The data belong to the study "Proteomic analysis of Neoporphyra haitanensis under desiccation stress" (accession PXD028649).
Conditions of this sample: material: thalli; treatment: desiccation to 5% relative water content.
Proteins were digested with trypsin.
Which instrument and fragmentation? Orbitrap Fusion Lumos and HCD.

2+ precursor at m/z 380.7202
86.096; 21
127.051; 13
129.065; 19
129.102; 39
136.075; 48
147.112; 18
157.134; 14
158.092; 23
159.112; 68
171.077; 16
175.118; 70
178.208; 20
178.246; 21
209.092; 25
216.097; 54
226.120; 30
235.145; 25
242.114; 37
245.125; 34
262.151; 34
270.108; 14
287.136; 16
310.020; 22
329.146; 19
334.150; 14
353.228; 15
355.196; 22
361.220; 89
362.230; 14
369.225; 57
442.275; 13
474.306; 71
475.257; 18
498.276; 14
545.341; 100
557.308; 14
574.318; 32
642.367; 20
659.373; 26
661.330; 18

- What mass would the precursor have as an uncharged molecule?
  Using (m/z − 1.00728) × 2, the mass is 759.426 Da.

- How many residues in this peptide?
  The peptide has 7 residues.

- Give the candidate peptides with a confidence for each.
  TNALVSR (secure)

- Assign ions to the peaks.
  y5 at 545.341 | y3 at 361.220 | y4 at 474.306 | y1 at 175.118 | b2 at 216.097 | y2-NH3 at 245.125 | y2 at 262.151 | y6 at 659.373 | y1-NH3 at 158.092 | immonium L/I at 86.096 | y6-NH3 at 642.367 | b3 at 287.136 | b3-NH3 at 270.108

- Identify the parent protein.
  Uncharacterized protein (I4F81_010888, A0ACC3CDQ0, Pyropia yezoensis), residues 136 to 142.